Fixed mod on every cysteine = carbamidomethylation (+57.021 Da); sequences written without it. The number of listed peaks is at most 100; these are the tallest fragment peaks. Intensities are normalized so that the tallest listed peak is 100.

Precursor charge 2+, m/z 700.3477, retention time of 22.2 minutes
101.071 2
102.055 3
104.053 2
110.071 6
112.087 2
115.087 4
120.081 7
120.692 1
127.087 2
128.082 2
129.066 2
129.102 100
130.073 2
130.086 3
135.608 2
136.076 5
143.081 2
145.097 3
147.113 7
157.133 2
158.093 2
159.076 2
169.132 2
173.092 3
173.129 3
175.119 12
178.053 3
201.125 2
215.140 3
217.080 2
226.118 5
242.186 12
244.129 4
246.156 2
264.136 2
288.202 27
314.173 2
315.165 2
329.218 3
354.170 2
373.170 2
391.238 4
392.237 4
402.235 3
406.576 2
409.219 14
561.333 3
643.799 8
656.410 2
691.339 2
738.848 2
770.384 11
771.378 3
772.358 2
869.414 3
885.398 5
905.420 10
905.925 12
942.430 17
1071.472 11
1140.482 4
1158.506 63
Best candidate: LKSEGDFVDYAR
Match confidence: 99%
Not ruled out: none
Modifications: none
Precursor error: +2.1 ppm
Bond coverage: 8 of 11
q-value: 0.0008
Order not shown by the fragments: G5-D6, F7-D9
Labelled peaks: 102.055 (imm(E)), 112.087 (imm(R-NH3)), 120.081 (imm(F)), 136.076 (imm(Y)), 158.093 (y1-NH3), 175.119 (y1), 217.080 (int(SE)), 242.186 (b2), 246.156 (y2), 329.218 (b3), 409.219 (y3), 643.799 (y11^2+), 691.339 (precursor-H2O^2+), 770.384 (y6), 942.430 (y8), 1071.472 (y9), 1158.506 (y10)

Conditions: Species in the dataset: Anaerostipes caccae and Pseudoramibacter alactolyticus. Proteomics of the chain-elongating bacteria Pseudoramibacter alactolyticus and Anaerostipes caccae grown on lactate with added acetate. For P. alactolyticus, the effect of leaving out acetate on the soluble proteome was also tested by comparing cultures grown on lactate with and without acetate. Sample details: material: cells; time: mid-exponential phase. The protease here was trypsin. Precursors were fragmented using HCD; instrument: Q Exactive.